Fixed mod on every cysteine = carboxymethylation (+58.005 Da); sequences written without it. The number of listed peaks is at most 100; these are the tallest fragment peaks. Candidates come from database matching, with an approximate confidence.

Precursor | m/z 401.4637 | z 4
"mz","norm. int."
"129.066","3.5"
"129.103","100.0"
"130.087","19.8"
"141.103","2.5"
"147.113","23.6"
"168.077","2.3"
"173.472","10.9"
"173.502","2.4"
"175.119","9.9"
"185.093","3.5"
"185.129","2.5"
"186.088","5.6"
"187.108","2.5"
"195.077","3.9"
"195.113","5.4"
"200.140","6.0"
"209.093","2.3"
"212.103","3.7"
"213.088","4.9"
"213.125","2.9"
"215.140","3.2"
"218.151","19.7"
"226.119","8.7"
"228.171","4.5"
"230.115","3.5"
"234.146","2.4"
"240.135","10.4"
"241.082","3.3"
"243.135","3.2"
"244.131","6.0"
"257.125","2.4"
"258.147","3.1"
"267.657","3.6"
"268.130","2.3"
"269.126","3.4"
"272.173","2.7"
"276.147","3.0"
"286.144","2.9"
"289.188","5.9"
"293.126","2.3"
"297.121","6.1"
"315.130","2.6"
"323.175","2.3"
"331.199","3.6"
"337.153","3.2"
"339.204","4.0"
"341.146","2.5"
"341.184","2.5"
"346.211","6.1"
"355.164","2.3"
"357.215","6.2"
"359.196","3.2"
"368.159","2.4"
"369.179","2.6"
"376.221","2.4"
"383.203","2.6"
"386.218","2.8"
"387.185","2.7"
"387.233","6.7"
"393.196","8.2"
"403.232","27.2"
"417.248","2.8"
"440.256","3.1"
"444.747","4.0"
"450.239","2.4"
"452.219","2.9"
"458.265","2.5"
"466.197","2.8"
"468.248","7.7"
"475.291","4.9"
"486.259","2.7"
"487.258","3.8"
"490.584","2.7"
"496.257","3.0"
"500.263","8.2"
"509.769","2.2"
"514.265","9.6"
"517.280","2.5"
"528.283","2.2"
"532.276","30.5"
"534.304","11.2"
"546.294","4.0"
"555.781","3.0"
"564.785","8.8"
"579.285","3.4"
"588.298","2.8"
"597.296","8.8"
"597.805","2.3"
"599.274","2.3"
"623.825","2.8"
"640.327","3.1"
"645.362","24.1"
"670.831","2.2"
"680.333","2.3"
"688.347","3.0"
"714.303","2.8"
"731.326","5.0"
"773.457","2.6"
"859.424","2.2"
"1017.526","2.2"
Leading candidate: VKETQEDKLEGGAAK
Confidence: high, 99%
Modifications: none
Elemental formula: C67H115N19O26
Theoretical neutral mass: 1601.8261 Da
Mass error: -0.2 ppm
Explained intensity: 57%
Backbone bonds with an ion: 13 of 14
Order taken from the database: V1-K2
What each peak is:
129.103	y1-18
532.276	y6
403.232	y5
645.362	y7
147.113	y1
130.087	y1-17
218.151	y2
514.265	y6-18
564.785	y11-17^2
500.263	y10-18^2
387.233	y8^2
357.215	b3
346.211	y4
200.140	y2-18
289.188	y3
186.088	int(GGA)
228.171	b2
339.204	b3-18
444.747	y9^2
487.258	int(KETQ)
359.196	int(KET)
440.256	b4-18
688.347	y13^2
623.825	y12^2
486.259	int(EDKL)
773.457	y8
315.130	int(EGGA)
458.265	b4
341.184	int(KET-18)
257.125	int(GGAA)
1017.526	y10

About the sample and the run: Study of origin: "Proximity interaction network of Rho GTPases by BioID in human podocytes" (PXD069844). This one is from Homo sapiens. The sample: material: immortalized podocytes, streptavidin pulldown; treatment: BioID bait Cdc42; genotype: wild type. The peptides come from proteins digested with trypsin. Instrument used: Orbitrap Fusion.